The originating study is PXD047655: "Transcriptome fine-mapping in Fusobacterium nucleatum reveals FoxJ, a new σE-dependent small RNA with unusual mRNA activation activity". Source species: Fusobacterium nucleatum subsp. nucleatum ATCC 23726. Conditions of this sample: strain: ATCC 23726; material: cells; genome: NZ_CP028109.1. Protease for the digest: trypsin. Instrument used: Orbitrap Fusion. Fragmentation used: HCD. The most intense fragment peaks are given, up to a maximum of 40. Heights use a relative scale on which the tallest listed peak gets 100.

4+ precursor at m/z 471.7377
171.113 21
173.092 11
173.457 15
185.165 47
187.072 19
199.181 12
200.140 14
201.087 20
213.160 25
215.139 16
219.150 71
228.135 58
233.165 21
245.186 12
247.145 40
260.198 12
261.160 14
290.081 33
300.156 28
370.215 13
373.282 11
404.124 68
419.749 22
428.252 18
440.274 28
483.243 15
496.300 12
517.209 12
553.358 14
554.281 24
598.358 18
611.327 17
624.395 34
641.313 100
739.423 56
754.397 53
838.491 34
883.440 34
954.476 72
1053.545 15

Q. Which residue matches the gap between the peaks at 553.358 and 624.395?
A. Spacing 71.037 -> alanine (A), residue mass 71.037.

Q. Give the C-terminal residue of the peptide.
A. Lysine, symbol K.

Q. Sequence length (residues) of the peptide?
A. 16 residues long.

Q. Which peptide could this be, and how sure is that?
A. C(+57.02)ENITEGEIVDAIHRK
Conf.: secure, 99%
Alternative assignments: nothing close

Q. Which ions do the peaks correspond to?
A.
b3	404.124
y6	739.423
y6(3+)	247.145
y7	838.491
y5	624.395
b2	290.081
internal GEI	300.156
y3	440.274
y7(2+)	419.749
y4	553.358
y6(2+)	370.215
b4	517.209

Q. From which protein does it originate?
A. FAD dependent oxidoreductase (glpO, D5RC44), residues 424 to 439.

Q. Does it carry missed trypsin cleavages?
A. The missed-cleavage count is 1, with no cut after R15.

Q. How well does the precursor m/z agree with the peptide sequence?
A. Error +0.5 ppm vs. calculated m/z 471.7375.